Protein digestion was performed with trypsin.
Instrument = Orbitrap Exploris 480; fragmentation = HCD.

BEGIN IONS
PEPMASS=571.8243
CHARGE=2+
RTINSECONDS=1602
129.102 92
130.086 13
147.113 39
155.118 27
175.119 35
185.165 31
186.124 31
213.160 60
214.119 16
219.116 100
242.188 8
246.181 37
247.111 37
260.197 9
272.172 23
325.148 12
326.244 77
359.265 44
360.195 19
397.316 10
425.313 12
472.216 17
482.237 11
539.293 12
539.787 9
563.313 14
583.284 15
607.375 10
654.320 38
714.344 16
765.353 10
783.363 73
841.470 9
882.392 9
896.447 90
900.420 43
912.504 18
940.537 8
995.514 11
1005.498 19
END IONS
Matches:
* NVASFPRPVR (0.60)
* something else (0.40)
What each peak is:
y1 175.119
a2 186.124
b2 214.119
precursor-NH3++ 563.313
y5-NH3 607.375
y7-NH3 841.470
y8-NH3 912.504
Probable second peptide in the scan: M[+15.9949]VIEATGYSR (2+), giving b2 247.111, b3 360.195, y4 482.237, y5 583.284, y6 654.320, y7 783.363, y8 896.447, y9 995.514